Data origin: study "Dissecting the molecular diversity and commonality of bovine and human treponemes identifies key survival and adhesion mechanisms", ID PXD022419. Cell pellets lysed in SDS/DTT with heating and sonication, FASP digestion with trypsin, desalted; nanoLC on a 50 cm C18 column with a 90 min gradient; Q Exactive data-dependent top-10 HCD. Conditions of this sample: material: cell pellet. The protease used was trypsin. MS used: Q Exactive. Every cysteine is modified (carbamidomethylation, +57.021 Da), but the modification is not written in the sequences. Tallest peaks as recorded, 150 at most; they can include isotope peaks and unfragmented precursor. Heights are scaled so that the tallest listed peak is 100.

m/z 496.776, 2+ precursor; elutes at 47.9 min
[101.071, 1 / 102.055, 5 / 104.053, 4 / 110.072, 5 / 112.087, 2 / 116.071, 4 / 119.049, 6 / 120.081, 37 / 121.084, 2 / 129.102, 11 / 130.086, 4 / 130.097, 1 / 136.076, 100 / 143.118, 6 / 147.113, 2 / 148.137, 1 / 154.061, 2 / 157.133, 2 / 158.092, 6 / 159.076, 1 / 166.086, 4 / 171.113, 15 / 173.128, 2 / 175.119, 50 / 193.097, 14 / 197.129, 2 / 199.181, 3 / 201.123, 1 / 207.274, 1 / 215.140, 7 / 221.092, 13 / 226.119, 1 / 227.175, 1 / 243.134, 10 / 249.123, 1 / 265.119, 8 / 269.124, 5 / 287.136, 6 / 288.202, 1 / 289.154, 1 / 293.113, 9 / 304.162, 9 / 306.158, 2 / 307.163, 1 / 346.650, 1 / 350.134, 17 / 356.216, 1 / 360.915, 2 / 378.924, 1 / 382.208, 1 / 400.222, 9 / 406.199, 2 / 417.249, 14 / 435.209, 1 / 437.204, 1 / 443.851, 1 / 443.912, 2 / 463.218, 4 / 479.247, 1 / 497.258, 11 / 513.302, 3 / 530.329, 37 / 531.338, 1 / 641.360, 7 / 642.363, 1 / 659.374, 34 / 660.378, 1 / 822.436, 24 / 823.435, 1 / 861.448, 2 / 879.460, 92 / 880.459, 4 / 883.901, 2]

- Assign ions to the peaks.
  175.12 is y_1 +R, 304.16 is y_2 +E, 417.25 is y_3 +L, 530.33 is y_4 +I, 659.37 is y_5 +E, 822.44 is y_6 +Y, 879.46 is y_7 +G, 171.11 is b_2 +IG, 463.22 is b_4 +YE, 158.09 is y_1-17, 287.14 is y_2-17, 400.22 is y_3-17, 513.30 is y_4-17, 641.36 is y_5-18, 861.45 is y_7-18, 143.12 is a_2, 193.10 is internal GY-28, 199.18 is internal IL-28, 215.14 is internal EI-28, 221.09 is internal GY, 227.18 is internal IL, 243.13 is internal EI, 265.12 is internal YE-28, 293.11 is internal YE, 350.13 is internal GYE, 356.22 is internal EIL, 406.20 is internal YEI, 102.06 is E immonium, 112.09 is R-17 immonium, 136.08 is Y immonium, 531.34 is y_4 13C, 642.36 is y_5-18 13C, 660.38 is y_5 13C, 823.44 is y_6 13C, 880.46 is y_7 13C

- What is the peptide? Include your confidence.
  IGYEILER
Confidence: near certain, 99%
Runners-up: none in contention

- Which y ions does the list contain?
  y1, y2, y3, y4, y5, y6 and y7.

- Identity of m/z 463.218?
  Peak m/z 463.218 -> b_4: the first 4 residues (IGYE), charge 1+.

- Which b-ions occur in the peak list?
  b2 and b4.

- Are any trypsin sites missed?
  No, none.